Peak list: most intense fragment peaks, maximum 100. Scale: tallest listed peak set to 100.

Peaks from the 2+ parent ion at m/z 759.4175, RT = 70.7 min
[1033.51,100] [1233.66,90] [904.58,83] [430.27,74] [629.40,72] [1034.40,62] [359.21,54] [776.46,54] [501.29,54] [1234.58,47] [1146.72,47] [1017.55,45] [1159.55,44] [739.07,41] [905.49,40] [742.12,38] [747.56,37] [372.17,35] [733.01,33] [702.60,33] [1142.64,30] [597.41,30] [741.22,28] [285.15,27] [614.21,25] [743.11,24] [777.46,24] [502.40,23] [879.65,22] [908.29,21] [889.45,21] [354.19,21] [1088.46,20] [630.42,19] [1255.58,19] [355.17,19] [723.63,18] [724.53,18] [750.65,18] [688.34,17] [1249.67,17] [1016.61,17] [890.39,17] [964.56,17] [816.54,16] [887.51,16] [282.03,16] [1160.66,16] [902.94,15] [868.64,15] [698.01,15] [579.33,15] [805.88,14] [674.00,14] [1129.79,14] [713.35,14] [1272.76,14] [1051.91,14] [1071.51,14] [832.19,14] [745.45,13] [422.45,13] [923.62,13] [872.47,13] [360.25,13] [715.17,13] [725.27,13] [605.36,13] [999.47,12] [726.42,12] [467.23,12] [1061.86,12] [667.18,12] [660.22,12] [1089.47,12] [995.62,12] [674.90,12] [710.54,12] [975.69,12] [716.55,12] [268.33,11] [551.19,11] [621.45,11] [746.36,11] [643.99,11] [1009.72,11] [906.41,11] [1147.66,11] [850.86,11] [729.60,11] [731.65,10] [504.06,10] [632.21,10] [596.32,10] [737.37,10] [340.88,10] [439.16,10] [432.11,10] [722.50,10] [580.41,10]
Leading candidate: NGLSLEQFQAALAR
Assignment confidence: 99%
PTMs: none | Chemical formula: C66H108N20O21 | Explained intensity: 56% | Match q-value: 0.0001 | Residues whose order the peaks leave open: L12-R14
Peak annotations:
1033.51,y9
1233.66,y11
904.58,y8
430.27,y4
629.40,y6
1034.40,y9 isotope
359.21,y3
776.46,y7
501.29,y5
1234.58,y11 isotope
1146.72,y10
1017.55,b9
1159.55,b11
905.49,y8 isotope
372.17,b4
702.60,y13^2
285.15,b3
614.21,b6
777.46,y7 isotope
502.40,y5 isotope
889.45,b8
354.19,b4-H2O
1088.46,b10
630.42,y6 isotope
1255.58,b12-NH3
750.65,parent-H2O^2
887.51,y8-NH3
1160.66,b11 isotope
674.00,y12^2
1071.51,b10-NH3
360.25,y3 isotope
999.47,b9-H2O
467.23,b5-H2O
1089.47,b10 isotope
1147.66,y10 isotope
596.32,b6-H2O

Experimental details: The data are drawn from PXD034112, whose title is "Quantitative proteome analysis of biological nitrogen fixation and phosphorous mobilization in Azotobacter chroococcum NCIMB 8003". Experimental condition: organism: Azotobacter chroococcum; strain: NCIMB 8003; material: cells. Cleaved with trypsin. The instrument in this experiment was Orbitrap Fusion; ions were fragmented by CID. Fragments were measured at unit resolution, so match them within 0.5 m/z.